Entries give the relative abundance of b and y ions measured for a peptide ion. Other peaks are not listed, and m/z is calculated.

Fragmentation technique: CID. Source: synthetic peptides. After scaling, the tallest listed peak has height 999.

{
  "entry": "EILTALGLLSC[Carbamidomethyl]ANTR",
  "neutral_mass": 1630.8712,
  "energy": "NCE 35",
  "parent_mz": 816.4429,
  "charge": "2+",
  "peaks": [[243.13,10,"b2"],[276.17,38,"y2"],[356.22,22,"b3"],[390.21,102,"y3"],[411.20,7,"y7++"],[457.27,15,"b4"],[461.25,141,"y4"],[496.25,6,"y9++"],[528.30,81,"b5"],[588.31,9,"y11++"],[621.28,574,"y5"],[638.84,18,"y12++"],[641.39,155,"b6"],[695.38,54,"y13++"],[698.41,130,"b7"],[708.31,999,"y6"],[811.49,7,"b8"],[821.39,69,"y7"],[924.58,450,"b9"],[934.48,170,"y8"],[991.50,623,"y9"],[1011.61,261,"b10"],[1104.58,203,"y10"],[1171.64,52,"b11"],[1175.62,78,"y11"],[1242.68,91,"b12"],[1276.67,54,"y12"],[1356.72,57,"b13"],[1389.75,10,"y13"],[1457.77,50,"b14"],[1502.84,3,"y14"]]
}

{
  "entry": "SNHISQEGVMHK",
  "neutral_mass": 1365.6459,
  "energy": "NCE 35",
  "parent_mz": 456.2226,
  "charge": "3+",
  "peaks": [[147.11,49,"y1"],[170.07,1,"b3++"],[202.08,148,"b2"],[208.11,8,"y3++"],[257.64,73,"y4++"],[270.13,61,"b5++"],[284.17,91,"y2"],[286.15,462,"y5++"],[334.16,73,"b6++"],[339.14,245,"b3"],[350.68,65,"y6++"],[398.68,181,"b7++"],[414.71,33,"y7++"],[415.21,610,"y3"],[427.19,245,"b8++"],[452.23,44,"b4"],[458.22,2,"y8++"],[476.73,57,"b9++"],[514.76,586,"y9++"],[539.26,129,"b5"],[542.25,7,"b10++"],[571.30,999,"y5"],[610.78,316,"b11++"],[640.31,25,"y11++"],[667.32,139,"b6"],[700.34,332,"y6"],[796.36,165,"b7"],[853.38,105,"b8"],[915.44,59,"y8"],[952.45,25,"b9"],[1028.52,8,"y9"],[1083.49,29,"b10"]]
}

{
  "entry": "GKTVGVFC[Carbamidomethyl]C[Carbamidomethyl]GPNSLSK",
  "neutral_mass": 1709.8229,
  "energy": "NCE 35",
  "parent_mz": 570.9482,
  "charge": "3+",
  "peaks": [[186.12,15,"b2"],[222.13,5,"b5++"],[234.14,41,"y2"],[287.17,6,"b3"],[323.18,24,"y6++"],[345.20,17,"b7++"],[347.23,35,"y3"],[351.69,28,"y7++"],[386.24,71,"b4"],[425.22,88,"b8++"],[431.71,98,"y8++"],[434.26,49,"y4"],[443.26,48,"b5"],[505.23,88,"b9++"],[511.72,252,"y9++"],[533.74,101,"b10++"],[542.33,593,"b6"],[548.30,127,"y5"],[582.27,16,"b11++"],[585.26,999,"y10++"],[634.79,56,"y11++"],[639.29,26,"b12++"],[645.36,141,"y6"],[663.30,213,"y12++"],[682.81,39,"b13++"],[689.40,92,"b7"],[702.38,240,"y7"],[712.84,66,"y13++"],[739.35,42,"b14++"],[763.36,128,"y14++"],[782.87,201,"b15++"],[827.41,12,"y15++"],[849.43,41,"b8"],[862.41,251,"y8"],[1009.46,27,"b9"],[1022.44,24,"y9"],[1066.48,15,"b10"],[1169.51,6,"y10"],[1364.61,1,"b13"]]
}

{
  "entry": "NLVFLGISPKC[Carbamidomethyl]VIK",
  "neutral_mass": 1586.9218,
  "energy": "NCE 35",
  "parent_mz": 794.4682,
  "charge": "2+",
  "peaks": [[228.13,31,"b2"],[260.20,31,"y2"],[327.20,239,"b3"],[359.27,9,"y3"],[416.24,4,"y7++"],[474.27,135,"b4"],[501.29,33,"y9++"],[519.30,58,"y4"],[557.84,47,"y10++"],[587.36,96,"b5"],[615.34,30,"b11++"],[631.37,391,"y11++"],[644.38,83,"b6"],[647.39,15,"y5"],[664.87,16,"b12++"],[680.90,389,"y12++"],[721.42,24,"b13++"],[737.45,58,"y13++"],[744.44,292,"y6"],[757.46,123,"b7"],[831.48,651,"y7"],[844.49,61,"b8"],[941.55,5,"b9"],[944.56,207,"y8"],[1001.58,999,"y9"],[1069.64,18,"b10"],[1114.67,391,"y10"],[1229.67,40,"b11"],[1261.73,513,"y11"],[1328.74,133,"b12"],[1360.80,81,"y12"],[1441.82,151,"b13"]]
}